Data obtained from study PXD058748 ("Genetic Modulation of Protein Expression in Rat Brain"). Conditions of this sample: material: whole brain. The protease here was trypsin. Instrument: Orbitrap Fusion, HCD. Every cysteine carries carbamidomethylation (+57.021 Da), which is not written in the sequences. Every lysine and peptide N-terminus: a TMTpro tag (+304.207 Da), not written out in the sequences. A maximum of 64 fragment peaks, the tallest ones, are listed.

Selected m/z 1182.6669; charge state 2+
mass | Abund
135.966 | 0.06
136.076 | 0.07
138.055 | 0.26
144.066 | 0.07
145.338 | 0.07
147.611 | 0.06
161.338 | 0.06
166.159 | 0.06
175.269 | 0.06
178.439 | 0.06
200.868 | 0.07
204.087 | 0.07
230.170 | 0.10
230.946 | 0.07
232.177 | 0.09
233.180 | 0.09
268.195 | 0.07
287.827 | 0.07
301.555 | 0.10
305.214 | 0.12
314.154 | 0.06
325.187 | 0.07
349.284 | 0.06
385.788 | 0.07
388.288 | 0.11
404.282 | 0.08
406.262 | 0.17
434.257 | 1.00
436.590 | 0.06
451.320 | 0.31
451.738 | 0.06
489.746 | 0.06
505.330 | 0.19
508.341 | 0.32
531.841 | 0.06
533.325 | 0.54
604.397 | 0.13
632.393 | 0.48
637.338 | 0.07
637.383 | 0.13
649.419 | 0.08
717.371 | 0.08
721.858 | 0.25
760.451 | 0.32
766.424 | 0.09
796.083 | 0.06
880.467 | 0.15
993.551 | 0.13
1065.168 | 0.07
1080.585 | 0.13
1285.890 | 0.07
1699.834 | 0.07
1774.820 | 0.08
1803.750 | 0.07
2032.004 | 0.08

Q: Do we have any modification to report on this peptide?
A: No, there is none to report.

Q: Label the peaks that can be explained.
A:
b1+: 434.257
b2+: 533.325
b3+: 632.393
y2+: 508.341
b4+: 760.451
y1+: 451.320
a2+: 505.330
a1+: 406.262
y5+: 880.467
y3+: 637.383
a3+: 604.397
y6+: 993.551
y7+: 1080.585
intact tag: 305.214
y4+: 766.424
int(PLN): 325.187

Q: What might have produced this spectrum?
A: EVVQSPLNISLNEEGK
Posterior probability: 99%

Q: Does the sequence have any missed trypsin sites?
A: Zero.

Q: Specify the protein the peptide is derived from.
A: Nucleoprotein TPR (Tpr, F1MA98), residues 1176 to 1191.

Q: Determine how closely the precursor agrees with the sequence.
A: Taking 1182.6669 as the calculated m/z, the error equals 0.0 ppm.

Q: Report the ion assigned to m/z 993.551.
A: Peak m/z 993.551 -> y6+: the last 6 residues (LNEEGK), charge 1+.